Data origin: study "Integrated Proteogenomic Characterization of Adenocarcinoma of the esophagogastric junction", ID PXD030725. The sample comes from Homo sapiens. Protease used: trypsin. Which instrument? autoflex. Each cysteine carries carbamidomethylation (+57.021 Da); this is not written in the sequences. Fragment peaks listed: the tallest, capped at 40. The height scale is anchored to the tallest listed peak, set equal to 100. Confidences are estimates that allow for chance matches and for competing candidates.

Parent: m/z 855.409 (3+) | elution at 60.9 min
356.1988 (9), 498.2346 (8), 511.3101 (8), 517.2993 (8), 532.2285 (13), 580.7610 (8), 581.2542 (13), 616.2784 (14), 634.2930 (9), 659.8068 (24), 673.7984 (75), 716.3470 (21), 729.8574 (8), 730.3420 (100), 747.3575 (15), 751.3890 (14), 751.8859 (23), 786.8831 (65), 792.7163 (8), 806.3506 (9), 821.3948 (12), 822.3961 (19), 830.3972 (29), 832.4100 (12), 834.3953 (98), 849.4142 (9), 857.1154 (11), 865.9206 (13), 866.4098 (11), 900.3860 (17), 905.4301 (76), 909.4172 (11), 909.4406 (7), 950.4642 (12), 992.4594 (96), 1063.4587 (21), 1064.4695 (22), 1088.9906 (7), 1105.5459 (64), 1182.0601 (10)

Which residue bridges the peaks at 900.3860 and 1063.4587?
Taking the difference yields 163.0727, in agreement with tyrosine (Y), residue mass 163.0633.

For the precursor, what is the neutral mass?
Take the m/z, subtract 1.00728, multiply what remains by 3, and you get 2563.205 Da.

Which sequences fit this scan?
  TTFFHHEYPWILSASDDQTIR - firm, 99%

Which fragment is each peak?
517.2993: y4
532.2285: b8 2+
580.7610: b9 2+
616.2784: b5-H2O
634.2930: b5
673.7984: b10 2+
730.3420: b11 2+
747.3575: y6
751.3890: y13 2+
751.8859: y13 2+ 13C
786.8831: b12 2+
821.3948: b13-H2O 2+
830.3972: b13 2+
834.3953: y7
849.4142: precursor-H2O 3+
865.9206: b14 2+
900.3860: b7
905.4301: y8
909.4406: b15 2+
992.4594: y9
1063.4587: b8
1064.4695: b8 13C
1105.5459: y10

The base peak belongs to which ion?
What appears at m/z 730.3420 is b11 2+, namely the first 11 residues (TTFFHHEYPWI), charge 2+.

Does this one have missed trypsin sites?
None were missed.

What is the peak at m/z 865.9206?
It is b14 2+ at m/z 865.9206: the first 14 residues (TTFFHHEYPWILSA), charge 2+.